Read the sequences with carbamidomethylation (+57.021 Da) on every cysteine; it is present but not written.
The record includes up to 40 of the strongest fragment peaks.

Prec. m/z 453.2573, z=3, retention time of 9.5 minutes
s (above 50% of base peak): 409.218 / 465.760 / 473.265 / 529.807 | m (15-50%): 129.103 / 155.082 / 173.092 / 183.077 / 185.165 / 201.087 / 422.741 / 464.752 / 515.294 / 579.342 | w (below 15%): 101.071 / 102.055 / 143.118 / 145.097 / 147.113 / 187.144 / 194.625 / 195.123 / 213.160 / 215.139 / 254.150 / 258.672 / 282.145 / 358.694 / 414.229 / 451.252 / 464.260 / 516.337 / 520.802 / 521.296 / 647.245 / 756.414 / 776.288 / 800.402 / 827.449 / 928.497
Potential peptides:
#1 EAVITAQERRGK	near certain
Mods: none
Precursor error: +2.0 ppm
Explained intensity: 65%
Bond coverage: 6 of 11
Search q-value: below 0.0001
Protein match: Fructose-1,6-bisphosphatase isozyme 2 (Fbp2, P70695)
Position in protein: 102-113
Taxon: Mus musculus
Peak identities: Q immonium 101.071; a1 102.055; y1-H2O 129.103; y1 147.113; a2 173.092; b2-H2O 183.077; int(VI-CO) 185.165; int(IT-CO) 187.144; b2 201.087; int(VI) 213.160; int(IT) 215.139; y4^2+ 258.672; b3-H2O 282.145; y7-NH3^2+ 414.229; y7^2+ 422.741; y8-H2O^2+ 464.260; y8-NH3^2+ 464.752; y8^2+ 473.265; y4 516.337; y9-H2O^2+ 520.802; y9-NH3^2+ 521.296; y9^2+ 529.807; y10^2+ 579.342; y6-NH3 756.414; y7-NH3 827.449; y8-NH3 928.497

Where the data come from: Material from Mus musculus was analysed. The sample: fraction: SAX fraction pH 11. The protein sample was treated with trypsin for digestion. Fragmentation technique: HCD.